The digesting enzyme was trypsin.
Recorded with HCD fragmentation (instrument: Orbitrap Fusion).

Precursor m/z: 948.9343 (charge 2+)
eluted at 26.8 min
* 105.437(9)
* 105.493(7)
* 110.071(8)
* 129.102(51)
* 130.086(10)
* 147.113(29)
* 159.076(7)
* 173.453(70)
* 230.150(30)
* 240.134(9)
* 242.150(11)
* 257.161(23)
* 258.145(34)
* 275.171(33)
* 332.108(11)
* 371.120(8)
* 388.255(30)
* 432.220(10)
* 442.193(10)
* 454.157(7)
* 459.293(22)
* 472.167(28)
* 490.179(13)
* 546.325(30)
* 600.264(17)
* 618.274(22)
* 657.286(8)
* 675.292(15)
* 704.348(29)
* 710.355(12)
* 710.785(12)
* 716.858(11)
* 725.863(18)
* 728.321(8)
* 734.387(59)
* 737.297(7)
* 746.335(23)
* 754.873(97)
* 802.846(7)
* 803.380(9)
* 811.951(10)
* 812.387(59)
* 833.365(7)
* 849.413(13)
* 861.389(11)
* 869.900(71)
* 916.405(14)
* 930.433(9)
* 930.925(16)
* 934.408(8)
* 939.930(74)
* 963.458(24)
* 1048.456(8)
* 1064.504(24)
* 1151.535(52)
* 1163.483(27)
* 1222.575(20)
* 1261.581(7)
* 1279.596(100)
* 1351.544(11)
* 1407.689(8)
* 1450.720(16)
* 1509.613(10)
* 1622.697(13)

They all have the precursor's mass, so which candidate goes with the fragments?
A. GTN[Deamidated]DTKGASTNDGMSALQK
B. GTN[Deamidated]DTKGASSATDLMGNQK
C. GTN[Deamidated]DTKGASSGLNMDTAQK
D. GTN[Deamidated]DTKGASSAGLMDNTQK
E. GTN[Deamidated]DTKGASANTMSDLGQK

A, which is GTN[Deamidated]DTKGASTNDGMSALQK. Matched b and y ions by option: 29 for A, 18 for B, 18 for C, 20 for D and 18 for E.

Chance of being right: 99%
Ions assigned:
147.113 → y1 +K
275.171 → y2 +Q
388.255 → y3 +L
459.293 → y4 +A
546.325 → y5 +S
734.387 → y7 +GM
849.413 → y8 +D
963.458 → y9 +N
1064.504 → y10 +T
1151.535 → y11 +S
1222.575 → y12 +A
1279.596 → y13 +G
1407.689 → y14 +K
704.348 → y14++
754.873 → y15++ +T
812.387 → y16++ +D
869.900 → y17++ +N[Deamidated]
159.076 → b2 +GT
490.179 → b5 +N[Deamidated]DT
618.274 → b6 +K
675.292 → b7 +G
746.335 → b8 +A
833.365 → b9 +S
934.408 → b10 +T
1048.456 → b11 +N
1163.483 → b12 +D
1351.544 → b14 +GM
1509.613 → b16 +SA
1622.697 → b17 +L
129.102 → y1-H2O
130.086 → y1-NH3
257.161 → y2-H2O
258.145 → y2-NH3
1261.581 → y13-H2O
803.380 → y16-H2O++
861.389 → y17-NH3++
371.120 → b4-H2O
472.167 → b5-H2O
600.264 → b6-H2O
657.286 → b7-H2O
728.321 → b8-H2O
916.405 → b10-H2O
710.785 → b15-H2O++
802.846 → b17-H2O++
939.930 → prec-H2O++
230.150 → internal TK
242.150 → internal LQ
332.108 → internal TN[Deamidated]D